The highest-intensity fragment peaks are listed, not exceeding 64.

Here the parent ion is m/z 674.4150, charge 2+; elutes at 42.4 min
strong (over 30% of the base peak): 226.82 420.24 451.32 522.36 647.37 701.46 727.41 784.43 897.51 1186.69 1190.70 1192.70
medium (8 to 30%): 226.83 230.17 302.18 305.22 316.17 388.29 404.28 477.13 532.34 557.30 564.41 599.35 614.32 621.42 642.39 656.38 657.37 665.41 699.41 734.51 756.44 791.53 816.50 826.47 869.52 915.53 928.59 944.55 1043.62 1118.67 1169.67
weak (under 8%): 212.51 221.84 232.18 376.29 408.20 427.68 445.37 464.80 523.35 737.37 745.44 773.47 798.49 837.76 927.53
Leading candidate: (+304.21)-DHGLVAK(+304.21)
Estimated probability: 99%
Competing matches: none in contention
PTMs: a TMTpro tag on the N-terminus and a TMTpro tag on K7
Precursor error: -1.0 ppm
Bond coverage: 6 of 6
Organism: Bdellovibrio bacteriovorus
Observed mass: 1346.815 Da
Order taken from the database: none
Annotated peaks:
- intact tag, 305.22
- b1, 420.24
- y1, 451.32
- y6^2, 464.80
- y2, 522.36
- b2, 557.30
- b3, 614.32
- y3, 621.42
- prec-H2O^2, 665.41
- a4, 699.41
- b4, 727.41
- y4, 734.51
- y5, 791.53
- b5, 826.47
- a6, 869.52
- b6, 897.51
- y6, 928.59

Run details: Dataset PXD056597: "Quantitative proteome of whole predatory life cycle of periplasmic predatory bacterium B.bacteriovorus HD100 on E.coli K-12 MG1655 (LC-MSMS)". Biological source: Bdellovibrio bacteriovorus HD100. Protein digestion was performed with trypsin. Measurements were performed with Orbitrap Fusion Lumos as the instrument.